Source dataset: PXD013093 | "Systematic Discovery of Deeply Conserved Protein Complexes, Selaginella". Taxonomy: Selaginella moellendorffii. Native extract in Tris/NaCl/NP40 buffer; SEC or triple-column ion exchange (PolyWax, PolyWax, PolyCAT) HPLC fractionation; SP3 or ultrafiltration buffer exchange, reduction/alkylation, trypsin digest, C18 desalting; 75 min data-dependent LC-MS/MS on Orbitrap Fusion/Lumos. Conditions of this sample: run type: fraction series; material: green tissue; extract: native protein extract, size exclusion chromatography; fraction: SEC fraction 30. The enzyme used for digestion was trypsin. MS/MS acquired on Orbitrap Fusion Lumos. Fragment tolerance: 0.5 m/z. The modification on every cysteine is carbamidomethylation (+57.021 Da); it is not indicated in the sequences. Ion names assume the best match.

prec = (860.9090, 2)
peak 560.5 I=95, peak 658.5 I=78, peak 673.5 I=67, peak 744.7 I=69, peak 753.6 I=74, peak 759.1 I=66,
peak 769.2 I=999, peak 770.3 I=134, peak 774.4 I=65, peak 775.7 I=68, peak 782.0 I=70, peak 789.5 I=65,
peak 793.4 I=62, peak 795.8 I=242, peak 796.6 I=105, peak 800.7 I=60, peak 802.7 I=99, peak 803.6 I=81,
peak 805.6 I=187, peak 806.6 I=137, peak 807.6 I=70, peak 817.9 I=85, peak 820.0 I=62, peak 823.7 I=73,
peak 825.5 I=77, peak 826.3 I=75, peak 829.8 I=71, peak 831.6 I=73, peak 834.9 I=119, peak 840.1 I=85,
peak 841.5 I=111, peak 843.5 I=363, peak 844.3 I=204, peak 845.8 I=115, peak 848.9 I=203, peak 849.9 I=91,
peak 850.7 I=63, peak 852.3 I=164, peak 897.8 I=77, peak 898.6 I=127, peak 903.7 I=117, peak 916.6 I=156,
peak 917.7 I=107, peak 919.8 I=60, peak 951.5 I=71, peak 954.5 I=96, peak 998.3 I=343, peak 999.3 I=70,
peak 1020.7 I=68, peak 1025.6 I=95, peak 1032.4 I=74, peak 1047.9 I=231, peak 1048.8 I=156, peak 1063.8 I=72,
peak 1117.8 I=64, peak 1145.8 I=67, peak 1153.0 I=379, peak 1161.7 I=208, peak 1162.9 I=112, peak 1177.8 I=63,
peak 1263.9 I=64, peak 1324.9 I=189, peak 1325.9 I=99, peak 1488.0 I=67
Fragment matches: 560.5 y4+, 673.5 y5+, 802.7 y6+, 916.6 y7+, 658.5 b7+, 805.6 b8+, 919.8 b9+, 1161.7 b11+, 1324.9 b12+, 1488.0 b13+, 898.6 y7-H2O+, 1020.7 a10+, 852.3 precursor-H2O++, 917.7 y7+ 13C, 1162.9 b11+ 13C, 1325.9 b12+ 13C
ID: VSPSSSLFNELYYTN
Confidence: confident
Alternative assignments: nothing close
Formula: C78H113N17O27; Calculated mass: 1719.7992 Da; Error: +2.5 ppm; Matched intensity: 23%; Bonds covered: 7 of 14; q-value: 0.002; Measured neutral mass: 1719.803 Da; Residues the ladder does not order: V1-L7, T14-N15